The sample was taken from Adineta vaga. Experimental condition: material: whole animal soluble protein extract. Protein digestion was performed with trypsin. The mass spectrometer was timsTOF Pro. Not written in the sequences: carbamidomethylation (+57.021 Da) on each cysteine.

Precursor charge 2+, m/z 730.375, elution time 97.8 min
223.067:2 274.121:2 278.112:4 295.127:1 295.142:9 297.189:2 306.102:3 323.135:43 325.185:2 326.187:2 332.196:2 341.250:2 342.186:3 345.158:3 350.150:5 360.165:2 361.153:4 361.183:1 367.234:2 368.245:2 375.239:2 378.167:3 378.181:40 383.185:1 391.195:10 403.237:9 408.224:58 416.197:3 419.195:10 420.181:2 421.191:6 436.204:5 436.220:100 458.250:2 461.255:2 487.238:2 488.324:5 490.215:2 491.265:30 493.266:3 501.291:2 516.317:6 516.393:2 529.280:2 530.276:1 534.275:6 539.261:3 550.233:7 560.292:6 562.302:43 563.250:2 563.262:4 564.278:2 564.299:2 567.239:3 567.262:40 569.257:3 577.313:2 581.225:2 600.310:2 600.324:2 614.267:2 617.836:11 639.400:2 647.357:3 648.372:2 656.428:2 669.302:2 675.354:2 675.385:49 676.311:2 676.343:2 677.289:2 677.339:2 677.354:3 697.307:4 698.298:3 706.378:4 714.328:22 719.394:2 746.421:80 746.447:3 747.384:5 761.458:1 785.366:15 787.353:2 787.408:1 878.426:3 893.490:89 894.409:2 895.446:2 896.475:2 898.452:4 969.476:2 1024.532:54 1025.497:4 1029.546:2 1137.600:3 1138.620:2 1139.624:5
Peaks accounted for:
* 378.181 = y3 +CAK
* 491.265 = y4 +L
* 562.302 = y5 +A
* 675.385 = y6 +L
* 746.421 = y7 +A
* 893.490 = y8 +F
* 1024.532 = y9 +M
* 617.836 = y11(2+) +PI
* 323.135 = b3 +[Gln->pyro-Glu]-QNP
* 436.220 = b4 +I
* 567.262 = b5 +M
* 714.328 = b6 +F
* 785.366 = b7 +A
* 898.452 = b8 +L
* 361.153 = y3-NH3
* 419.195 = b4-NH3
* 550.233 = b5-NH3
* 697.307 = b6-NH3
* 295.142 = a3
* 408.224 = a4
* 539.261 = a5
* 274.121 = internal LC
* 325.185 = internal NPI
* 332.196 = internal FAL
* 342.186 = internal PIM
* 345.158 = internal ALC
* 403.237 = internal FALA
* 416.197 = internal ALCA
* 560.292 = internal PIMFA
Peptide candidates:
- [Gln->pyro-Glu]-QNPIMFALALCAK (confidence 99%)
Calculated mass: 1458.7363 Da
Share of listed intensity explained: 80%
Bond coverage: 9 of 12
Precursor neutral mass: 1458.735 Da
Order not shown by the fragments: Q1-N2, C11-K13